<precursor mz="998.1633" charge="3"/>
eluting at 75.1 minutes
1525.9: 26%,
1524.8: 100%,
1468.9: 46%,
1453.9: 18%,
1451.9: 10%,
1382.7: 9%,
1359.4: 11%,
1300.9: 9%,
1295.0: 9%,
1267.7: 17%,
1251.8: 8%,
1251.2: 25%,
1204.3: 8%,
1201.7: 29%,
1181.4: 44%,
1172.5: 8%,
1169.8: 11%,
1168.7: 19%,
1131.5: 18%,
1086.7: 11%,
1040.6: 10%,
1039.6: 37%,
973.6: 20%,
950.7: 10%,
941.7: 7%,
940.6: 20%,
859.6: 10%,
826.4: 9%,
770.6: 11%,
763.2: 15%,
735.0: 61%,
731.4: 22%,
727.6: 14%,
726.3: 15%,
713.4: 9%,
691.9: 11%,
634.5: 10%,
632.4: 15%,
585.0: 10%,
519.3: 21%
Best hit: C[+57.0215]Q[-17.0265]LGDRLNVEVDAAPAVDLNQVLNETR - tentative, 55%; alternatively C[+57.0215]QLGDRLN[-17.0265]VEVDAAPAVDLNQVLNETR - doubtful, 15%
Localization is not certain.
Neutral mass: 2991.468 Da
Marked peaks under the best match: 519.3 -> y4+, 632.4 -> y5+, 731.4 -> y6+, 859.6 -> y7+, 973.6 -> y8+, 1086.7 -> y9+, 1201.7 -> y10+, 1300.9 -> y11+, 1468.9 -> y13+, 735.0 -> y13++, 770.6 -> y14++, 713.4 -> b6+, 826.4 -> b7+, 940.6 -> b8+, 1039.6 -> b9+, 1168.7 -> b10+, 585.0 -> b10++, 1267.7 -> b11+, 634.5 -> b11++, 1382.7 -> b12+, 691.9 -> b12++, 1453.9 -> b13+, 727.6 -> b13++, 1524.8 -> b14+, 763.2 -> b14++, 1181.4 -> b22++, 1295.0 -> b24++, 1359.4 -> b25++, 941.7 -> b8+ isotope, 1040.6 -> b9+ isotope, 1169.8 -> b10+ isotope, 1525.9 -> b14+ isotope

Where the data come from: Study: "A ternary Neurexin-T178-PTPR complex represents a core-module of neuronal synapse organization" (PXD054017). Species listed for the study: Mus musculus and Rattus norvegicus. The sample: material: brain membrane fraction; treatment: affinity purification with anti-GRM4; method: Orbitrap Elite, CID top10. Proteins were digested with trypsin. For these spectra the fragmentation method was CID. Low-resolution MS/MS; allow 0.5 m/z on fragment masses.